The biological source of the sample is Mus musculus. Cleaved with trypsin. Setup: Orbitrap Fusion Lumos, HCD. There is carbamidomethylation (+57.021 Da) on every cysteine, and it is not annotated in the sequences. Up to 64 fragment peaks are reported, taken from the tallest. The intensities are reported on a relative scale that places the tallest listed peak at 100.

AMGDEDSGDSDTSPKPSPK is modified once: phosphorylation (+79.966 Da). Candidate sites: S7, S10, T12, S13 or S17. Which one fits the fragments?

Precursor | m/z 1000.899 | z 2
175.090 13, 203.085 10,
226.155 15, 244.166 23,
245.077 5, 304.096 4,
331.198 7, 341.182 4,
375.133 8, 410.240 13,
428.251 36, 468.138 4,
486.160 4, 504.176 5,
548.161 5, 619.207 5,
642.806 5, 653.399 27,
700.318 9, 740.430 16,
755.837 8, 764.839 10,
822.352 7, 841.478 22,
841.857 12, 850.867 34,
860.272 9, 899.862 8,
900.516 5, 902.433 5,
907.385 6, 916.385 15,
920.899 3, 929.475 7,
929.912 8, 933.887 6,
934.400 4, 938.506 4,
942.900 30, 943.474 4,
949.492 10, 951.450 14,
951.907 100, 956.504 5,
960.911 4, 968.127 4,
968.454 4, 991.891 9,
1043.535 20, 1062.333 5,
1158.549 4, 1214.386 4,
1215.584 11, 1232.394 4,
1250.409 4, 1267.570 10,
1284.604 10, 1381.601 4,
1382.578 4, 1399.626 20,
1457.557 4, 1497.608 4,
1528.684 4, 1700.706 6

Placement on S7 fits y(10) at 1043.535 and y(12) at 1215.584; placement on S10 does not. The ions y(8) at 841.478, y(10) at 1043.535 and y(12) at 1215.584 fit S7 and not T12. The evidence from y(7) at 740.430, y(8) at 841.478 and y(10) at 1043.535 fits S7 and not S13. The modified residue is S7: AMGDEDS(ph)GDSDTSPKPSPK.

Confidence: near certain
Peak annotations: y(2) 244.166, y(3) 331.198, y(4) 428.251, y(6) 653.399, y(7) 740.430, y(8) 841.478, y(9) 956.504, y(10) 1043.535, y(12) 1215.584, y(13) 1382.578, y(14) 1497.608, y(17)²⁺ 899.862, b(2) 203.085, b(4) 375.133, b(5) 504.176, b(6) 619.207, y(2)-H2O 226.155, y(4)-H2O 410.240, y(13)-H3PO4 1284.604, y(13)-H3PO4²⁺ 642.806, y(14)-H3PO4 1399.626, y(14)-H3PO4²⁺ 700.318, y(15)-H3PO4 1528.684, y(15)-H3PO4²⁺ 764.839, y(16)-H3PO4²⁺ 822.352, y(17)-H3PO4²⁺ 850.867, y(18)-H3PO4²⁺ 916.385, b(9)-H3PO4 860.272, b(11)-H3PO4 1062.333, b(13)-H3PO4 1250.409, a(2) 175.090, parent-H3PO4²⁺ 951.907, parent-H2O²⁺ 991.891, DE internal 245.077, MGD internal 304.096